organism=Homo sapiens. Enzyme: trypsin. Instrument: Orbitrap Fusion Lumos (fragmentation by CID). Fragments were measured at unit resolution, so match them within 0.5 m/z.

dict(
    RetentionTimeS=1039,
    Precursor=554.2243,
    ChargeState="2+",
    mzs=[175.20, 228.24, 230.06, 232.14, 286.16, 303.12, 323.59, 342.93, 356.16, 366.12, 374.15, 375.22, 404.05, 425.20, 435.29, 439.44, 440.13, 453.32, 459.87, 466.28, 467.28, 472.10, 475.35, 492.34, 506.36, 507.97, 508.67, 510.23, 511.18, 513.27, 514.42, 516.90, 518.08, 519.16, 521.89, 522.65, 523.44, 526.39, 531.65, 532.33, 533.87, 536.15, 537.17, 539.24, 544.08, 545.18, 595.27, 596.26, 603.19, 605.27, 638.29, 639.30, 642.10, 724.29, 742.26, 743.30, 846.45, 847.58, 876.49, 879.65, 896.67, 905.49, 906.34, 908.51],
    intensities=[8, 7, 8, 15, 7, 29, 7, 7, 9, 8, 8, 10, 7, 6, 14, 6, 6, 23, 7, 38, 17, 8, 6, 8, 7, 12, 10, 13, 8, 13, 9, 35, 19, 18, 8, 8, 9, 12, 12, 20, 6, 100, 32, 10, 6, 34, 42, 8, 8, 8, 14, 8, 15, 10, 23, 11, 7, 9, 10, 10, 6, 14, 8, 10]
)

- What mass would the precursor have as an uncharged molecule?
  1106.434 Da, where the mass equals 2 times (m/z − 1.00728).

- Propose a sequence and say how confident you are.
  SDYM[+15.9949]EYAGR
Confidence: near certain

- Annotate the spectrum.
  y(1)	175.20
y(2)	232.14
y(3)-17	286.16
y(3)	303.12
b(3)	366.12
y(7)(2+)	453.32
y(4)	466.28
b(4)	513.27
parent-18(2+)	545.18
y(5)	595.27
y(5) iso1	596.26
b(5)	642.10
y(6)-18	724.29
y(6)	742.26
y(6) iso1	743.30
y(7)	905.49
y(7) iso1	906.34

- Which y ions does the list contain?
  y1, y2, y3, y4, y5, y6 and y7.

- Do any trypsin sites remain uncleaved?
  The peptide contains none.

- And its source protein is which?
  UDP-N-acetylglucosamine transferase subunit ALG13 (ALG13, Q9NP73), residues 483 to 491.